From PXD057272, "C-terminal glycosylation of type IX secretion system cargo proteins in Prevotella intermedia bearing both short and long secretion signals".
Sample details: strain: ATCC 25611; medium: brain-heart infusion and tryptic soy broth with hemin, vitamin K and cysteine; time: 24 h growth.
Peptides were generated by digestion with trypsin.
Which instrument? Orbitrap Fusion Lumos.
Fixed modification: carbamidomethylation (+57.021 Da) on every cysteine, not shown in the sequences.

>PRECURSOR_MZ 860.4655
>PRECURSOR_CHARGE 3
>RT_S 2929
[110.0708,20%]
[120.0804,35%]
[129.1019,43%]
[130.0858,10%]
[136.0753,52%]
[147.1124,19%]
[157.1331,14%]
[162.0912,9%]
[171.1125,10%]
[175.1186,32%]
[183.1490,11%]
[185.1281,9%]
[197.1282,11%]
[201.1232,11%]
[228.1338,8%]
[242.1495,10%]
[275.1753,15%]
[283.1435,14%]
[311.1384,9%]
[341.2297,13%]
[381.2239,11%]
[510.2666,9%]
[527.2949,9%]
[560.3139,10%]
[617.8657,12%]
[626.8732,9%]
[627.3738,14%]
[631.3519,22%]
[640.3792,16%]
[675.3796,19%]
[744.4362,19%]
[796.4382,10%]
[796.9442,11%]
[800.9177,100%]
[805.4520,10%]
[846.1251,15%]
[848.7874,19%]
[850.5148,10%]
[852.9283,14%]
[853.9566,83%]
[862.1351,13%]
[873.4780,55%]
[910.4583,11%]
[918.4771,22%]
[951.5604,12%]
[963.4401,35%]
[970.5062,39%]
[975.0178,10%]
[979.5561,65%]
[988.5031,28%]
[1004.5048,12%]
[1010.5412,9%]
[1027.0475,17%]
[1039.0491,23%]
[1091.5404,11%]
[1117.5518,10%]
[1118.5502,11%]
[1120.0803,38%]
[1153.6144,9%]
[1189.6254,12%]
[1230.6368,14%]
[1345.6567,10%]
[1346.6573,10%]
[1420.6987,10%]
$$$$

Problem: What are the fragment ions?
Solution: 157.1331 a2, 171.1125 internal-GL, 175.1186 y1, 185.1281 b2, 228.1338 internal-LN, 242.1495 internal-IAG, 341.2297 b3, 381.2239 b4-NH3, 510.2666 b5-NH3, 527.2949 b5, 560.3139 y5, 617.8657 b11(2+), 631.3519 y6, 640.3792 b6, 675.3796 b12(2+), 744.4362 y7, 796.4382 b14(2+), 796.9442 b14(2+) iso1, 800.9177 y14(2+), 850.5148 b8, 853.9566 b15(2+), 873.4780 y8, 918.4771 b16(2+), 951.5604 a9, 970.5062 y17(2+), 975.0178 b17(2+), 979.5561 b9, 988.5031 y9, 1010.5412 b18(2+), 1027.0475 y18(2+), 1039.0491 b19(2+), 1117.5518 y10, 1118.5502 y10 iso1, 1120.0803 y20(2+), 1189.6254 y21-NH3(2+), 1230.6368 y11, 1345.6567 y12, 1346.6573 y12 iso1

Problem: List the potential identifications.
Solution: ALRGELPLEVRDLEDEIAGLNTR
How sure: confident

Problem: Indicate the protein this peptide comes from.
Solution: C4-type zinc ribbon domain-containing protein (CTM62_03245, A0A2D3L5U3), residues 33 to 55; it is shared, with other genes numbering 5.

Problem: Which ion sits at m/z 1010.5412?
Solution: m/z 1010.5412 corresponds to b18(2+), i.e. the first 18 residues (ALRGELPLEVRDLEDEIA), charge 2+.

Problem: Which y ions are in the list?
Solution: y1, y5, y6, y7, y8, y9, y10, y11, y12, y14, y17, y18 and y20.